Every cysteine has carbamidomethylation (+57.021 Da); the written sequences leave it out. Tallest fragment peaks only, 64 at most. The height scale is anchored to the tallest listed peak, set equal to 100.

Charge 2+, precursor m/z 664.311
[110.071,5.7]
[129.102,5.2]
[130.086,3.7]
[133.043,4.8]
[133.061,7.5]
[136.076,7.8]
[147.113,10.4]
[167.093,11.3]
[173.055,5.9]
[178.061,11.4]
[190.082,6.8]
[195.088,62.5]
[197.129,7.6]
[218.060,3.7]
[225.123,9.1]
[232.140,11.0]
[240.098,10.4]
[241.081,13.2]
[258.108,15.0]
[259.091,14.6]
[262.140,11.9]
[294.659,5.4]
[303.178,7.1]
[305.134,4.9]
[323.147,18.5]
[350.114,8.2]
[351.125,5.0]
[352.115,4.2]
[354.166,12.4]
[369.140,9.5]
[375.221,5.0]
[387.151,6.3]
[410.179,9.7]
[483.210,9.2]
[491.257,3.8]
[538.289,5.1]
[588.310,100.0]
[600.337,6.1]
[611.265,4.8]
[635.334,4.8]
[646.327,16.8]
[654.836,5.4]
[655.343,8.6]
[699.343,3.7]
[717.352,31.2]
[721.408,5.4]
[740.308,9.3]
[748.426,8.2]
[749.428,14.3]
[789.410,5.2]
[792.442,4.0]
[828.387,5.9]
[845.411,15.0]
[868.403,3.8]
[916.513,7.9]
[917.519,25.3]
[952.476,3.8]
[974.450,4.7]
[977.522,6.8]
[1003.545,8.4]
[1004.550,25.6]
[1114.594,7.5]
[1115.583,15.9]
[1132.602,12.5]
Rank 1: [Gln->pyro-Glu]-QLEEQEPSTAGR (prob. 0.99)
Mods: cyclisation to pyroglutamate on the N-terminus
Chemical formula: C54H86N16O23
Theoretical neutral mass: 1326.6052 Da
Cleavages seen: 8 of 11
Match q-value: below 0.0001
Measured neutral mass: 1326.607 Da
Order not fixed by the main ion series: Q1-L2, S8-T9, G11-R12
Matched peaks:
[110.071,5.7] unknown
[129.102,5.2] unknown
[130.086,3.7] unknown
[133.043,4.8] unknown
[133.061,7.5] unknown
[136.076,7.8] unknown
[147.113,10.4] unknown
[167.093,11.3] unknown
[173.055,5.9] unknown
[178.061,11.4] unknown
[190.082,6.8] unknown
[195.088,62.5] unknown
[197.129,7.6] a2
[218.060,3.7] unknown
[225.123,9.1] b2
[232.140,11.0] y2
[240.098,10.4] unknown
[241.081,13.2] unknown
[258.108,15.0] unknown
[259.091,14.6] unknown
[262.140,11.9] unknown
[294.659,5.4] y6++
[303.178,7.1] y3
[305.134,4.9] unknown
[323.147,18.5] unknown
[350.114,8.2] unknown
[351.125,5.0] unknown
[352.115,4.2] unknown
[354.166,12.4] b3
[369.140,9.5] EEQ-H2O internal
[375.221,5.0] unknown
[387.151,6.3] EEQ internal
[410.179,9.7] unknown
[483.210,9.2] b4
[491.257,3.8] y5
[538.289,5.1] unknown
[588.310,100.0] y6
[600.337,6.1] unknown
[611.265,4.8] b5
[635.334,4.8] unknown
[646.327,16.8] unknown
[654.836,5.4] unknown
[655.343,8.6] unknown
[699.343,3.7] y7-H2O
[717.352,31.2] y7
[721.408,5.4] unknown
[740.308,9.3] b6
[748.426,8.2] unknown
[749.428,14.3] unknown
[789.410,5.2] unknown
[792.442,4.0] unknown
[828.387,5.9] y8-NH3
[845.411,15.0] y8
[868.403,3.8] unknown
[916.513,7.9] unknown
[917.519,25.3] unknown
[952.476,3.8] unknown
[974.450,4.7] y9
[977.522,6.8] unknown
[1003.545,8.4] unknown
[1004.550,25.6] unknown
[1114.594,7.5] unknown
[1115.583,15.9] unknown
[1132.602,12.5] unknown
Probably co-isolated: GHQSPAPLYLDK (2+), giving y1 147.113, b2 195.088, y2 262.140, b3 323.147, y3 375.221, b4 410.179, y4 538.289, y6 748.426, y8 916.513, y9 1003.545

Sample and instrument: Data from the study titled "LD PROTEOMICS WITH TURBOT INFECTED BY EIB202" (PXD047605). Organism: Scophthalmus maximus. Conditions of this sample: material: liver lipid droplets; time: 48 hours post-injection; treatment: PBS injection (control). The proteins underwent trypsin digestion. Fragment spectra were generated by HCD and measured on Q Exactive HF.